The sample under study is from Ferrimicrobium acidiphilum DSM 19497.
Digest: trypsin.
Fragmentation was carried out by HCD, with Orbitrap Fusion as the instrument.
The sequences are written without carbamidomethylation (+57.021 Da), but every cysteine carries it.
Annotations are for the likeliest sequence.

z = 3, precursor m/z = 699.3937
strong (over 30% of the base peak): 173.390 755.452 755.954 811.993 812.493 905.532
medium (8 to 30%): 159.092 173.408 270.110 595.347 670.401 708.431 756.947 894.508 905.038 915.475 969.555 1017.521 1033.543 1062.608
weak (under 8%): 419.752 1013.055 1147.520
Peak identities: y11++ at 670.40 | y13++ at 755.45 | y14++ at 811.99 | y15++ at 905.04 | y16++ at 969.56 | b3-H2O+ at 270.11 | imm W at 159.09 | y13++ 13C at 755.95 | y14++ 13C at 812.49
Candidates:
- ASEWILGPRPALELFLQR: 90%
Mods: none
Molecular formula: C98H154N26O25
Matched intensity: 53%
Cleavages seen: 5 of 17
Organism: Ferrimicrobium acidiphilum
Stretches of unproven order: A1-S2, L6-G7, P8-R18
Probable second peptide in the scan: QALQHLVDQPAWITSFLK (3+, m/z 699.05): y5+ at 595.35 | y6+ at 708.43 | y7+ at 894.51 | b9+ at 1033.54 | y9+ at 1062.61